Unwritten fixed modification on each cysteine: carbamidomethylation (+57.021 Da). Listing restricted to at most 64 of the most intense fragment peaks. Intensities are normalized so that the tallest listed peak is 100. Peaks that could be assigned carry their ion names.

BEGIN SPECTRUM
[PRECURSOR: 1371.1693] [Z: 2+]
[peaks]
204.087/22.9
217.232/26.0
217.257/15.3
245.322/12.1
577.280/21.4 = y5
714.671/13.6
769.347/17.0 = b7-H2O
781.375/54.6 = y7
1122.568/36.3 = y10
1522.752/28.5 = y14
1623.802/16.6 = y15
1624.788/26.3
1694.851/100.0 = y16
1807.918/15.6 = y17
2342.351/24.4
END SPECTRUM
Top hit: SINDVEEFIATDTAIDILGFTAEEK
Chance of being right: 90%
Modified residues: none | Chemical formula: C121H189N27O45 | Monoisotopic mass: 2740.3331 Da | Explained intensity: 67% | Organism: Danio rerio | Residues whose order the peaks leave open: S1-F8, D12-I15, D16-L18, G19-F20, T21-K25

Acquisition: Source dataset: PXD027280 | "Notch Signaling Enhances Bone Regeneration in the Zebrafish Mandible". Organism: Danio rerio. Sample conditions: material: regenerating mandible tissue. Enzymatic digestion was performed using trypsin. Instrument = Q Exactive HF. The software merged each recognised isotope cluster into one peak at charge 1.